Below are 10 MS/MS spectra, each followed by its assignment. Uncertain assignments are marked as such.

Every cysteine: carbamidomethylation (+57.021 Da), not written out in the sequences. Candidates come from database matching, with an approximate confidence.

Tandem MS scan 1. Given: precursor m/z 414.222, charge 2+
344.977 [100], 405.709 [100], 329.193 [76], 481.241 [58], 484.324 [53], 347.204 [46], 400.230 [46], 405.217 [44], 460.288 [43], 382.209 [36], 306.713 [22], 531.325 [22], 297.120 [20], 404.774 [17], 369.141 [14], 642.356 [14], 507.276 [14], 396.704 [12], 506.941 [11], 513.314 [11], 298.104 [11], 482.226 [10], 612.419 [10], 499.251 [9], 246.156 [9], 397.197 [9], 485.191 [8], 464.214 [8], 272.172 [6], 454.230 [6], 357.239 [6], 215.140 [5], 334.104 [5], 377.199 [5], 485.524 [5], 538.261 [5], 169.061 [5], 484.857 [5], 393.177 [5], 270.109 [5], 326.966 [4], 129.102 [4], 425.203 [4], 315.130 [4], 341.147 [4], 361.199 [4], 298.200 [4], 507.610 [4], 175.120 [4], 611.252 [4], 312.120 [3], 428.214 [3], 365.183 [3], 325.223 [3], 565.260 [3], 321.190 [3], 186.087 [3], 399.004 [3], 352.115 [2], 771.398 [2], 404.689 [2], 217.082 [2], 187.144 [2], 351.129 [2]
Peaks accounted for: [(169.06, "b2-18"), (175.12, "y1"), (186.09, "int. GQ"), (272.17, "y2"), (297.12, "b3-18"), (298.10, "b3-17"), (315.13, "b3"), (321.19, "y6^2"), (329.19, "y3"), (400.23, "y4"), (405.22, "p-18^2"), (405.71, "p-17^2"), (428.21, "b4"), (481.24, "b5-18"), (482.23, "b5-17"), (499.25, "b5"), (513.31, "y5"), (538.26, "b6-18")]
Call: EGQIAGPR
Assignment confidence: 0.99
Modified residues: none; Intensity explained: 43%; Measured neutral mass: 826.429 Da; Residues whose order the peaks leave open: E1-G2

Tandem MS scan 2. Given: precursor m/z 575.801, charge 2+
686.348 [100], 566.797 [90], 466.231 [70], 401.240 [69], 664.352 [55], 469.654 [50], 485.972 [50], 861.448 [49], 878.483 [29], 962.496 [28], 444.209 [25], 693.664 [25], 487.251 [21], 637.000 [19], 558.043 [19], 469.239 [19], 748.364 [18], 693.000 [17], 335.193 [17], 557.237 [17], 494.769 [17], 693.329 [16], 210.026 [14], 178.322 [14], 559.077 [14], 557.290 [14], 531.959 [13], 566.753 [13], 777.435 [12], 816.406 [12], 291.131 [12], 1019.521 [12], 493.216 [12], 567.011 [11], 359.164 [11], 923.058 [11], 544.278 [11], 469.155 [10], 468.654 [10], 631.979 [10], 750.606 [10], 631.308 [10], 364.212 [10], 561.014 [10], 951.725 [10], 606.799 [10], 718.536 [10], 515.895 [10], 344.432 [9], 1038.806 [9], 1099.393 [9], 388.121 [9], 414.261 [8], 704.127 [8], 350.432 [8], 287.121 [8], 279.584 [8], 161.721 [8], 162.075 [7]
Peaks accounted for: [(335.19, "y3"), (469.24, "b5-18"), (487.25, "b5"), (494.77, "y9-18^2"), (566.80, "p-18^2"), (664.35, "y6"), (777.44, "y7"), (816.41, "b8"), (861.45, "y8-17"), (878.48, "y8")]
Call: SGQTLSEITSK
Assignment confidence: 0.90
Modified residues: none; Intensity explained: 27%; Measured neutral mass: 1149.587 Da; Residues whose order the peaks leave open: S1-Q3, S6-I8, T9-K11

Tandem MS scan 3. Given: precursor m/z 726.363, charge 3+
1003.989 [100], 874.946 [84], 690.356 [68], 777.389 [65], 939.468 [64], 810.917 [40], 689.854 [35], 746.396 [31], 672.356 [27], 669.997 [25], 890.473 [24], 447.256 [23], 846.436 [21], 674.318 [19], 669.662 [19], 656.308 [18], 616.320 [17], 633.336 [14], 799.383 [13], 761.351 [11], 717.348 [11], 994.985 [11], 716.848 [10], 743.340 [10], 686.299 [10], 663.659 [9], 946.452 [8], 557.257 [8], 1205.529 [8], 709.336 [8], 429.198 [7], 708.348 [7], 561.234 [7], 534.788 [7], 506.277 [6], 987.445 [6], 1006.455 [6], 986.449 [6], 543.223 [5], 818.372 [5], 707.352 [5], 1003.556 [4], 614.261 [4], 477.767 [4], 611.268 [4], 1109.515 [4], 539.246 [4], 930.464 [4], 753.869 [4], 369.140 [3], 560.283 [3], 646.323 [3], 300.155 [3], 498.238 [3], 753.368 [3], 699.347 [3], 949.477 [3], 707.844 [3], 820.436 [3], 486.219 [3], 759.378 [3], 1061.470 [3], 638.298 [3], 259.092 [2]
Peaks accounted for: [(259.09, "int. EE"), (300.16, "b3"), (429.20, "b4"), (477.77, "y9^2"), (486.22, "b5"), (506.28, "y10^2"), (534.79, "y11^2"), (539.25, "b6-18"), (557.26, "b6"), (616.32, "y12^2"), (669.66, "y19^3"), (670.00, "y19^3 isotope"), (672.36, "y6"), (686.30, "b7"), (689.85, "y13^2"), (707.35, "y20^3"), (746.40, "y14^2"), (753.37, "b15^2"), (753.87, "b15^2 isotope"), (799.38, "b8"), (810.92, "y15^2"), (846.44, "y16^2"), (874.95, "y17^2"), (930.46, "y18-18^2"), (939.47, "y18^2"), (946.45, "b9"), (994.99, "y19-18^2"), (1003.99, "y19^2"), (1109.52, "b10")]
Call: GIEEGAELFYGGPGKPEGLEK
Assignment confidence: 0.99
Modified residues: none; Intensity explained: 60%; Protein: Putative aldehyde dehydrogenase (SAV2122, Q99SD6); Taxon: Staphylococcus aureus; Measured neutral mass: 2176.067 Da; Residues whose order the peaks leave open: P13-K15, P16-K21

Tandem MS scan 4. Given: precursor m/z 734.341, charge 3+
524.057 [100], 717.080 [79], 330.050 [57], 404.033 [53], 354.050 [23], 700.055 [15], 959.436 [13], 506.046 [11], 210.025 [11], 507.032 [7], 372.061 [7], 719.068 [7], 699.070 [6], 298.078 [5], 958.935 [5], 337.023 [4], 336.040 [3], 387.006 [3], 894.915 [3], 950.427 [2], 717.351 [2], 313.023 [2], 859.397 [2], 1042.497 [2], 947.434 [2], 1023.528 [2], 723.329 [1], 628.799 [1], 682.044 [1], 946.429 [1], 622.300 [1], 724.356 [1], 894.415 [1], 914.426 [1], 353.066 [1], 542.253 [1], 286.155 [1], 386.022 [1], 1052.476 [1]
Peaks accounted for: [(286.16, "b2"), (717.35, "y6"), (946.43, "y8")]
Call: VWEASGHLNNFNDPMIDNK
Assignment confidence: 0.60
Measured neutral mass: 2200.001 Da

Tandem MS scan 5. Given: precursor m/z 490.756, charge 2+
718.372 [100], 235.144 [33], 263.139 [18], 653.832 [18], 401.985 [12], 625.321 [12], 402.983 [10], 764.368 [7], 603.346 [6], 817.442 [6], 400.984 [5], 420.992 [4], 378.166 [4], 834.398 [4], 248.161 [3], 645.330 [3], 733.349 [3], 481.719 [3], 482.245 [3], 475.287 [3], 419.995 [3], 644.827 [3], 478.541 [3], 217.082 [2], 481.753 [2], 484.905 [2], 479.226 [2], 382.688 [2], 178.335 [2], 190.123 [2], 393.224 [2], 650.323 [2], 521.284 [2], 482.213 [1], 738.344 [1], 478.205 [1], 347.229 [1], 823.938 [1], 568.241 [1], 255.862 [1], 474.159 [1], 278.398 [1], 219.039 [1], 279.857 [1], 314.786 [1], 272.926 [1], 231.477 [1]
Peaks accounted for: [(235.14, "a2"), (248.16, "y2"), (263.14, "b2"), (347.23, "y3"), (378.17, "b3"), (475.29, "y4"), (481.75, "p-18^2"), (482.25, "p-17^2"), (603.35, "y5"), (718.37, "y6"), (733.35, "b6"), (817.44, "y7"), (834.40, "b7")]
Call: YVDQQVTK
Assignment confidence: 0.99
Modified residues: none; Intensity explained: 62%; Measured neutral mass: 979.497 Da; Residues whose order the peaks leave open: none

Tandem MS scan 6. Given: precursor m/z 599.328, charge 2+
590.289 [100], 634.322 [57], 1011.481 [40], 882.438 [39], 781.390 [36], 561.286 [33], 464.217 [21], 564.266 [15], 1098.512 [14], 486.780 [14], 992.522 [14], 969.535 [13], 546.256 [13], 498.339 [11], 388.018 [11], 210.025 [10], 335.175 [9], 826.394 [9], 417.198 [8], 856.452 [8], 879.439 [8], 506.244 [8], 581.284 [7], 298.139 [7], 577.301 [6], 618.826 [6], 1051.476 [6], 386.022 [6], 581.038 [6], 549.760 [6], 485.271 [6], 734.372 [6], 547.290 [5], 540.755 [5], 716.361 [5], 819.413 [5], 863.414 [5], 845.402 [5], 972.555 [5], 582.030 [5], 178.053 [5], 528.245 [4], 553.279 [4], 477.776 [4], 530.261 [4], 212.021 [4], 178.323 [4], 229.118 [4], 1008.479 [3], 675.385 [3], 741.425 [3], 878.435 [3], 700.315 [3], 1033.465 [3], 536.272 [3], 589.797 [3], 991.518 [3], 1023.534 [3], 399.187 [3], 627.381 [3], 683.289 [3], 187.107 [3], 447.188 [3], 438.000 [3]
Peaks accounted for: [(229.12, "b2"), (485.27, "y8^2"), (498.34, "y4"), (627.38, "y5"), (683.29, "b6-17"), (700.32, "b6"), (741.43, "y6"), (856.45, "y7"), (969.54, "y8"), (1023.53, "b9")]
Call: VEIDNEPLIR
Assignment confidence: 0.90
Modified residues: none; Intensity explained: 8%; Measured neutral mass: 1196.641 Da; Residues whose order the peaks leave open: V1-E2, P7-I9

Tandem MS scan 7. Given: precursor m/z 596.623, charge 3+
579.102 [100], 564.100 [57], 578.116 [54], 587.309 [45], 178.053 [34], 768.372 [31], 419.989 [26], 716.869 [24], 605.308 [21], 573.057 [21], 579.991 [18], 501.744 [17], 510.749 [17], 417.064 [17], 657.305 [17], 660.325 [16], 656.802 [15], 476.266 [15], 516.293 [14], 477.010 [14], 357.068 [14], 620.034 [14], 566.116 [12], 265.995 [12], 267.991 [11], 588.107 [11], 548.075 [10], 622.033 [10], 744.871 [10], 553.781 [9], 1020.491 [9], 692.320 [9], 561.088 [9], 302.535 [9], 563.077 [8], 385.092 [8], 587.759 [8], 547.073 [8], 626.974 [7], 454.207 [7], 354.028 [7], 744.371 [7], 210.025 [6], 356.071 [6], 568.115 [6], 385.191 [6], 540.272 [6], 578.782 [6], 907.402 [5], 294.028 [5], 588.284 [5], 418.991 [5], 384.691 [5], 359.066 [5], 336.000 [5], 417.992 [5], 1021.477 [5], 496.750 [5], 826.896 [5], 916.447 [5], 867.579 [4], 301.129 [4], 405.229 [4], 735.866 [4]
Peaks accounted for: [(301.13, "b2"), (384.69, "y6^2"), (405.23, "y3"), (454.21, "b8^2"), (476.27, "y4"), (501.74, "b9-18^2"), (510.75, "b9^2"), (588.28, "y5-17"), (605.31, "y5"), (656.80, "b11^2"), (657.31, "b11^2 isotope"), (692.32, "b12^2"), (744.37, "y13^2"), (744.87, "y13^2 isotope"), (768.37, "y6"), (907.40, "b8"), (1020.49, "b9")]
Call: YHPHGDLSIYEAMVR
Assignment confidence: 0.90
Modified residues: none; Intensity explained: 22%; Protein: DNA gyrase subunit A (gyrA, Q932M0); Taxon: Staphylococcus aureus; Measured neutral mass: 1786.847 Da; Residues whose order the peaks leave open: Y1-H2, P3-S8, M13-R15

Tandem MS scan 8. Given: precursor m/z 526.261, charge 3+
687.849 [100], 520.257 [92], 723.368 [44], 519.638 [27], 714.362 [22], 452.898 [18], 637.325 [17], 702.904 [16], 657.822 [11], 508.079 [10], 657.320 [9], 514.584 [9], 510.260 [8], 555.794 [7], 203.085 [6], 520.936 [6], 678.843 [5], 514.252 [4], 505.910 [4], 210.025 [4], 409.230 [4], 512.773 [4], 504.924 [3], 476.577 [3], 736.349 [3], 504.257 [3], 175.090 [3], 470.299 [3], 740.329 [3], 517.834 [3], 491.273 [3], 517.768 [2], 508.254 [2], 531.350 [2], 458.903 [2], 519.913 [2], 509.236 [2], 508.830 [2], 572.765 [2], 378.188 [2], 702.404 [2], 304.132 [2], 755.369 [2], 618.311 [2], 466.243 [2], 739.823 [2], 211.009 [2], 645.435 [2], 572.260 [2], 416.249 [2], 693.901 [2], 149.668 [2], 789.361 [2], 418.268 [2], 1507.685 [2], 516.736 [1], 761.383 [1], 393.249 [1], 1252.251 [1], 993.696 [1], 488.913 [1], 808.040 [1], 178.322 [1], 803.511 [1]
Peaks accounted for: [(175.09, "a2"), (203.09, "b2"), (304.13, "b3"), (378.19, "y7^2"), (416.25, "y4"), (458.90, "y12^3"), (491.27, "y9^2"), (514.25, "y5-17"), (520.26, "p-18^3"), (555.79, "y10^2"), (572.26, "b10-18^2"), (572.77, "b10-18^2 isotope"), (618.31, "y6"), (637.33, "y11^2"), (678.84, "y12-18^2"), (687.85, "y12^2"), (714.36, "y13-18^2"), (723.37, "y13^2"), (755.37, "y7")]
Call: MATYEILHSDTPAK
Assignment confidence: 0.99
Modified residues: none; Intensity explained: 62%; Protein: Transcription antitermination protein NusB (nusB, P65577); Taxon: Staphylococcus aureus; Measured neutral mass: 1575.761 Da; Residues whose order the peaks leave open: S9-D10, T11-K14

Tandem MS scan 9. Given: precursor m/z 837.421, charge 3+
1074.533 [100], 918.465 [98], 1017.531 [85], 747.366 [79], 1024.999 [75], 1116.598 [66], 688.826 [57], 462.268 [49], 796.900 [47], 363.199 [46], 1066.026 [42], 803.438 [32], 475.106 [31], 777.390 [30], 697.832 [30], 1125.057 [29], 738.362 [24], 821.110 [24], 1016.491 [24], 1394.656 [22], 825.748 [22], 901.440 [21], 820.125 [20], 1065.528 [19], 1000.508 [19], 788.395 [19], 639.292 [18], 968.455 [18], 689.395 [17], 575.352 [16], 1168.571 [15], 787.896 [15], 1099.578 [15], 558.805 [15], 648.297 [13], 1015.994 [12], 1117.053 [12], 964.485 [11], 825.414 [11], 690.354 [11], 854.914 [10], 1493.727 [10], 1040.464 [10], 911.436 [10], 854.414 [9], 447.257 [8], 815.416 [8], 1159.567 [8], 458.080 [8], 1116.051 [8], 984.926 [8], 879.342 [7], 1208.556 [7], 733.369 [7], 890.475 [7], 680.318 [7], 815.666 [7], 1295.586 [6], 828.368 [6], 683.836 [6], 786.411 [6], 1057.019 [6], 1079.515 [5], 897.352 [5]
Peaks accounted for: [(363.20, "y3"), (462.27, "y4"), (558.81, "y10^2"), (575.35, "y5"), (639.29, "b13-18^2"), (648.30, "b13^2"), (688.83, "b14-18^2"), (689.40, "y6"), (697.83, "b14^2"), (738.36, "b15-18^2"), (747.37, "b15^2"), (786.41, "y7-17"), (787.90, "b16-18^2"), (788.40, "b16-18^2 isotope"), (796.90, "b16^2"), (803.44, "y7"), (854.41, "b17^2"), (854.91, "b17^2 isotope"), (901.44, "y8-17"), (911.44, "b18^2"), (918.47, "y8"), (964.49, "b10"), (968.46, "b19^2"), (1000.51, "y9-17"), (1015.99, "b20-18^2"), (1016.49, "b20-17^2"), (1017.53, "y9"), (1025.00, "b20^2"), (1065.53, "b21-18^2"), (1066.03, "b21-17^2"), (1074.53, "b21^2"), (1079.52, "b11"), (1099.58, "y10-17"), (1116.05, "b22-18^2"), (1116.60, "y10"), (1125.06, "b22^2"), (1159.57, "b23-18^2"), (1168.57, "b23^2"), (1208.56, "b12"), (1295.59, "b13"), (1394.66, "b14"), (1493.73, "b15")]
Call: DLSNAGAHVVDESVVVDNNIVTSR
Assignment confidence: 0.99
Modified residues: none; Intensity explained: 83%; Protein: Uncharacterized protein SAV1875 (SAV1875, P0A0K0); Taxon: Staphylococcus aureus; Measured neutral mass: 2509.241 Da; Residues whose order the peaks leave open: D1-V10

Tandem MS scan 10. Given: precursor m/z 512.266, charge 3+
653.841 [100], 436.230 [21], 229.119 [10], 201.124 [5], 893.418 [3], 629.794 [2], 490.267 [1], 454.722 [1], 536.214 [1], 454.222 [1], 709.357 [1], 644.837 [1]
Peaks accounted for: [(201.12, "a2"), (229.12, "b2"), (436.23, "y12^3"), (644.84, "y12-18^2"), (653.84, "y12^2"), (709.36, "y13-18^2")]
Call: VEPIENGLQVGDHK
Assignment confidence: 0.60
Measured neutral mass: 1533.776 Da

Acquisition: The analysed material came from Staphylococcus aureus. Recorded for this sample: strain: USA300 JE2; material: cells; medium: tryptic soy agar with 100 mM MgCl2; time: 24 h growth; extract: streptavidin enrichment of probe-labelled proteins. The protease used was trypsin. The mass spectrometer used was LTQ Orbitrap, with CID as the fragmentation method.